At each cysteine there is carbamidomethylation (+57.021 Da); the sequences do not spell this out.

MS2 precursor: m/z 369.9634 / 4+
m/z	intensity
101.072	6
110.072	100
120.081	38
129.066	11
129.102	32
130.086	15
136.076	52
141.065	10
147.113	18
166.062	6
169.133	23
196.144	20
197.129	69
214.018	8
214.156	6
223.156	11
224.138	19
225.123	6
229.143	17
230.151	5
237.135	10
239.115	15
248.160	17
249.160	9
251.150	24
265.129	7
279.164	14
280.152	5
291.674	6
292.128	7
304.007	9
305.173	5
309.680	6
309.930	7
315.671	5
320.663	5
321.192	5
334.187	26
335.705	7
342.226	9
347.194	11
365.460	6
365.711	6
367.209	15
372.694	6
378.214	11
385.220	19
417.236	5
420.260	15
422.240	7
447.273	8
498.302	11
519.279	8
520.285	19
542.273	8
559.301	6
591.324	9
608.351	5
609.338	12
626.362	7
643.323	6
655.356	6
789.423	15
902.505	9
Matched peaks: Imm-H at 110.072, internal-PV at 197.129, Imm-Y at 136.076, y1-H2O at 129.102, internal-PVH at 334.187, internal-HL at 251.150, internal-PV-CO at 169.133, b2-H2O at 224.138, y3 at 385.220, y8 2+ at 520.285, y1 at 147.113, y2 at 248.160, y3-H2O at 367.209, y1-NH3 at 130.086, internal-HT at 239.115, y6 at 789.423, b4-H2O at 420.260, b5-H2O 2+ at 279.164, y5-NH3 at 609.338, internal-HL-CO at 223.156, y4 at 498.302, y8 3+ at 347.194, internal-VH at 237.135, y7 at 902.505, internal-LPVH at 447.273, internal-HLYQ at 542.273, y5 at 626.362, b6-H2O 2+ at 335.705, internal-YQ at 292.128, y10 4+ iso1 at 309.930, prec-NH3 4+ at 365.711, prec-H2O 4+ at 365.460, b2-NH3 at 225.123, a2 at 214.156, a1 at 101.072, y10 4+ at 309.680, y5-H2O at 608.351, b7-H2O 2+ at 417.236, y2-H2O at 230.151, y5-NH3 2+ at 305.173, b3-H2O at 321.192
Candidate: QLPVHLYQIHTK (0.99)
Elemental formula: C69H109N19O17; Calculated mass: 1475.8249 Da; Precursor error: -0.3 ppm; Intensity explained: 75%; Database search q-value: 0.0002; From protein: Proline--tRNA ligase (proS, A0AAI8MNU5); Position in protein: 127-138; Species: Helicobacter cinaedi; Precursor neutral mass: 1475.824 Da; Order taken from the database: Q1-L2, P3-V4

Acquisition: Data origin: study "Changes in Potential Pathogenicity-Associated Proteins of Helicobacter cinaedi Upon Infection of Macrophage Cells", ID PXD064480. Organism: Helicobacter cinaedi CCUG 18818 = ATCC BAA-847. Proteins were subjected to digestion with trypsin. Measurements were performed with Q Exactive HF as the instrument.